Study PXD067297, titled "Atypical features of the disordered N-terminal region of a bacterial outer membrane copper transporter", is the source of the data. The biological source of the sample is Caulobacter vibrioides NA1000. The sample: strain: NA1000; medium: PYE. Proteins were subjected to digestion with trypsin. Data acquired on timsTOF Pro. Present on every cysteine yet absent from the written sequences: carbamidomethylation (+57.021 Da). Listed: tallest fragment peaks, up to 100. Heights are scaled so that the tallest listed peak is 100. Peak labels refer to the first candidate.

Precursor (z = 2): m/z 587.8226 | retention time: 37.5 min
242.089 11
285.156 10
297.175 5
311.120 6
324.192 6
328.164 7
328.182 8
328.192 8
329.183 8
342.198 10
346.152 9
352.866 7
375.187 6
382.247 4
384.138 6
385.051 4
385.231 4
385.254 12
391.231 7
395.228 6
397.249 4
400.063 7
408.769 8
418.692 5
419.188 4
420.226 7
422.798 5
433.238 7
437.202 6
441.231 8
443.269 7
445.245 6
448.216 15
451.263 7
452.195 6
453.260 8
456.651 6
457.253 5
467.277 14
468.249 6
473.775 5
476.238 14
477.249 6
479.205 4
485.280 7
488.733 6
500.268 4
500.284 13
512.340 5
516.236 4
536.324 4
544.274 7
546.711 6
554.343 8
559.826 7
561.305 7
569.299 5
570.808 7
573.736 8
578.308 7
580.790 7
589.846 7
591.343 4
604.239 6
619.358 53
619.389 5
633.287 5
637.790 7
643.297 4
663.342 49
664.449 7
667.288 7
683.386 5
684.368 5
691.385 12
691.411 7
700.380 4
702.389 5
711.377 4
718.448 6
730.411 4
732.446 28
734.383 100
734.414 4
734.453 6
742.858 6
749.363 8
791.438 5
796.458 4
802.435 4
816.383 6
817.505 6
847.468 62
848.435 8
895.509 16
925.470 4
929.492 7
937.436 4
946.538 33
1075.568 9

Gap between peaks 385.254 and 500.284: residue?
The gap is 115.030, which matches aspartate (D), residue mass 115.027.

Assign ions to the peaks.
y3	385.254
y4	500.284
y5	663.342
y6	734.383
y7	847.468
y8	946.538
y8++	473.775
y9	1075.568
b3	328.182
y8-NH3	929.492

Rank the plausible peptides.
VEVLAYDLPR (0.99)

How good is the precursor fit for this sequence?
The computed m/z is 587.8270; the error is therefore -7.4 ppm.

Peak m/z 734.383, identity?
m/z 734.383 is identified as y6, representing the last 6 residues (AYDLPR), charge 1+.

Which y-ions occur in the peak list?
y3, y4, y5, y6, y7, y8 and y9.